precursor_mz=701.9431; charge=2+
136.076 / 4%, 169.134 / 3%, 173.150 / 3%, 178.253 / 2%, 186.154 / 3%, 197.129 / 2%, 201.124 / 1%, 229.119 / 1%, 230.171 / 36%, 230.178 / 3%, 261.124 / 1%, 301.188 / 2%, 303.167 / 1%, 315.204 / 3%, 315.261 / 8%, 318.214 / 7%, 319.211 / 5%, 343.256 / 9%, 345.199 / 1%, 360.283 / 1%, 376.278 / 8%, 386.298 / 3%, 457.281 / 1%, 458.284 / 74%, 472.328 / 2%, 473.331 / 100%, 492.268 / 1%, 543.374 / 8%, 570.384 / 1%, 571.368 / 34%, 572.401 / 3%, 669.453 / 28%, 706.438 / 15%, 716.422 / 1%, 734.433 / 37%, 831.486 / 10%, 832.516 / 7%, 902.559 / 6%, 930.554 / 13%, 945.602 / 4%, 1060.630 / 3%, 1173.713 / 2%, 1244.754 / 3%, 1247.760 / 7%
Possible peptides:
* (+229.16)-LDLYPVPK(+229.16), 99%
Molecular formula: C62[13C]8H113N11[15N]2O16; Monoisotopic mass: 1401.8637 Da; Error: +5.6 ppm; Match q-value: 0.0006; Source protein: Nitrate reductase gamma subunit (Dhaf_0248, B8G0P7); Protein positions: 34-41; Species: Desulfitobacterium hafniense
Peak identities:
136.076 / 4% [imm. Y], 169.134 / 3% [internal PV-28], 173.150 / 3% [none], 178.253 / 2% [none], 186.154 / 3% [none], 197.129 / 2% [internal PV], 201.124 / 1% [internal DL-28], 229.119 / 1% [internal DL], 230.171 / 36% [intact tag], 230.178 / 3% [none], 261.124 / 1% [internal YP], 301.188 / 2% [none], 303.167 / 1% [none], 315.204 / 3% [none], 315.261 / 8% [a1], 318.214 / 7% [none], 319.211 / 5% [none], 343.256 / 9% [b1], 345.199 / 1% [none], 360.283 / 1% [none], 376.278 / 8% [y1], 386.298 / 3% [none], 457.281 / 1% [none], 458.284 / 74% [b2], 472.328 / 2% [none], 473.331 / 100% [y2], 492.268 / 1% [none], 543.374 / 8% [a3], 570.384 / 1% [none], 571.368 / 34% [b3], 572.401 / 3% [y3], 669.453 / 28% [y4], 706.438 / 15% [a4], 716.422 / 1% [b4-18], 734.433 / 37% [b4], 831.486 / 10% [b5], 832.516 / 7% [y5], 902.559 / 6% [a6], 930.554 / 13% [b6], 945.602 / 4% [y6], 1060.630 / 3% [y7], 1173.713 / 2% [none], 1244.754 / 3% [none], 1247.760 / 7% [none]

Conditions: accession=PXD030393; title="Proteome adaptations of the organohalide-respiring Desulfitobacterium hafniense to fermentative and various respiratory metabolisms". This one is from Desulfitobacterium hafniense DCB-2. Enzyme used for proteolysis: trypsin. The instrument was Orbitrap Fusion Lumos, and the fragmentation method was HCD.